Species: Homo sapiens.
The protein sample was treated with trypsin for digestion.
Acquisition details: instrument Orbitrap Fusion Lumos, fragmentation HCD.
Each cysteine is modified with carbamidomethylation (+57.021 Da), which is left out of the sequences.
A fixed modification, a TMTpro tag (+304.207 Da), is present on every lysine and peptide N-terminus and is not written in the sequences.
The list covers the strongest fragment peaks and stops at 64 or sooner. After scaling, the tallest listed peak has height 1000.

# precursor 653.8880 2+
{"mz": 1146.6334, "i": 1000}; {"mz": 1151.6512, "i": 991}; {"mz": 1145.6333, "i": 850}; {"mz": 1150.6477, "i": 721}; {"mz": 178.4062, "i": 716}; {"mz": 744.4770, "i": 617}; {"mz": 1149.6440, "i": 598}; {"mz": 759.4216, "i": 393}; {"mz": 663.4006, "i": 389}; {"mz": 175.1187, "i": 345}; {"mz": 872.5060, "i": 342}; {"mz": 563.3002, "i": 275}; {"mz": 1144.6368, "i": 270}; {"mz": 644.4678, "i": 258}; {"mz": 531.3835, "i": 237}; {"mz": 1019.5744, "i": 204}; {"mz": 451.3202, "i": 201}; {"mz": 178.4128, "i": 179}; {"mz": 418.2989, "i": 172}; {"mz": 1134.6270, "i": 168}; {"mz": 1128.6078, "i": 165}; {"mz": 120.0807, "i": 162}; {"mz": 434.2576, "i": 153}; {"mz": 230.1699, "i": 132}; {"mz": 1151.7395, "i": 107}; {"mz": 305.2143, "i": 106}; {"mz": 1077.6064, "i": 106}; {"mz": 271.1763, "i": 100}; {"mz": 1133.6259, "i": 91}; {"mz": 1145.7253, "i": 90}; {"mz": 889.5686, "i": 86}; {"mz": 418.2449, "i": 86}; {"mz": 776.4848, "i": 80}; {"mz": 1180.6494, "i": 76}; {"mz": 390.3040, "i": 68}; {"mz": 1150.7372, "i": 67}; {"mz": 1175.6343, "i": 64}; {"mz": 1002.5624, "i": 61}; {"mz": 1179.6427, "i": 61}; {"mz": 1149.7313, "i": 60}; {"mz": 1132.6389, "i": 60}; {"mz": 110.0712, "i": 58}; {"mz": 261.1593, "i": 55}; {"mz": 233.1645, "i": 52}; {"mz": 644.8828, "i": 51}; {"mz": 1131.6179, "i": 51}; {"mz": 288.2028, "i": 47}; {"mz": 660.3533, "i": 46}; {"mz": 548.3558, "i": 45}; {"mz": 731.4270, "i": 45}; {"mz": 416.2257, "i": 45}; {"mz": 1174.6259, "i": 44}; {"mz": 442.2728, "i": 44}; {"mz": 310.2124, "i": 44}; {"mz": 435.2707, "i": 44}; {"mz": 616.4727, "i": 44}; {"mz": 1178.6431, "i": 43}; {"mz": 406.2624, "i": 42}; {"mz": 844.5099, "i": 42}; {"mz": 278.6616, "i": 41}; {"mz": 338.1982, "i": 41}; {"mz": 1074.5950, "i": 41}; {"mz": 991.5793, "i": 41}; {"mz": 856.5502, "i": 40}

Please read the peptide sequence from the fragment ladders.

The precursor at m/z 653.8880, charge 2+, has a neutral mass of 1305.761 Da.

y-ion series, C-terminus onward, starting at 19.018 (water plus a proton):
y1 175.1187: +156.1009 = R
y2 288.2028: +113.0841 = L/I
y3 435.2707: +147.0679 = F
y4 548.3558: +113.0851 = L/I
y6 744.4770: +196.1212 = perhaps P + V (order unknown)
Gap between the last y ion and the whole peptide (MH+): 562.29 = a mass that would fit E + E, after taking off the terminal +304.21

b ladder (N-terminus first), start = proton (1.007):
b1 434.2576: +433.2503 = E with the terminal +304.21
b2 563.3002: +129.0426 = E
b3 660.3533: +97.0531 = P
b4 759.4216: +99.0683 = V
b5 872.5060: +113.0844 = L/I
b6 1019.5744: +147.0684 = F
Spacing between the final b ion and MH+ minus water: 269.18 = perhaps L/I + R (order unknown)

EEPVLFLR, calculated mass 1305.762 Da, is the peptide that was matched. Caveat: nothing in these steps tells L from I.

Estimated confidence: 0.99
Fragment annotation: 744.4770 = y6 | 759.4216 = b4 | 175.1187 = y1 | 872.5060 = b5 | 563.3002 = b2 | 1019.5744 = b6 | 120.0807 = Imm-F | 434.2576 = b1 | 305.2143 = tag ion | 271.1763 = y2-NH3 | 418.2449 = y3-NH3 | 644.8828 = precursor-H2O++ | 288.2028 = y2 | 660.3533 = b3 | 548.3558 = y4 | 731.4270 = a4 | 310.2124 = int(PVL) | 435.2707 = y3 | 406.2624 = a1 | 844.5099 = a5 | 991.5793 = a6